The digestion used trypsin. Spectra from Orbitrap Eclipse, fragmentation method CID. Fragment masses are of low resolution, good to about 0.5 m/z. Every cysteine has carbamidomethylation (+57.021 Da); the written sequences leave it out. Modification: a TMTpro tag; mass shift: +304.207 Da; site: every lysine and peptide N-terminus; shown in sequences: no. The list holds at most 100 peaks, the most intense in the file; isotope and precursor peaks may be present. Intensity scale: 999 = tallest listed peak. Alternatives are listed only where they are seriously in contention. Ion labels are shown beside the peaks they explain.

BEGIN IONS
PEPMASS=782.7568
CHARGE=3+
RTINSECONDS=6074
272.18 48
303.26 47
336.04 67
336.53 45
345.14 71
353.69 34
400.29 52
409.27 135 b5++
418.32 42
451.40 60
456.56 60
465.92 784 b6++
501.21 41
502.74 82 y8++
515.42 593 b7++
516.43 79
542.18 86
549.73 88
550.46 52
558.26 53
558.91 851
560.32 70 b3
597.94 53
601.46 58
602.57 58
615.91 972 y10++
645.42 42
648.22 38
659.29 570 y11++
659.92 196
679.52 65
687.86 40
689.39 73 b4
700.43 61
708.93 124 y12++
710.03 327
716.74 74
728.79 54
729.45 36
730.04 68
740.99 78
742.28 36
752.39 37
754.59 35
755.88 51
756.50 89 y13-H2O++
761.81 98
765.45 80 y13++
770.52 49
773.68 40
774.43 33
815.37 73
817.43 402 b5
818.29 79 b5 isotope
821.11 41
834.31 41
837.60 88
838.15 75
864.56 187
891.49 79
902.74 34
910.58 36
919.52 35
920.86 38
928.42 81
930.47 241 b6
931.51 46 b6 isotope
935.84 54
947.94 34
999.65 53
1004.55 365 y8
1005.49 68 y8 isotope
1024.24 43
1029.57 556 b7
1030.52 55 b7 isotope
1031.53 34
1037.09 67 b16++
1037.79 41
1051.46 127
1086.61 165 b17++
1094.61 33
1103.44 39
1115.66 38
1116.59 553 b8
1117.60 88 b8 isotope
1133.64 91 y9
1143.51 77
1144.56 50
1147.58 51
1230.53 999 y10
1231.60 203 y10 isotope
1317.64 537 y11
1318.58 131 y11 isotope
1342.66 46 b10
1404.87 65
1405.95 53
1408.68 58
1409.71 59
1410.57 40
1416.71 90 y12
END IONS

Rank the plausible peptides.
GPTEQLVSPEPEVYEIVR
Confidence: 99%
Alternative assignments: -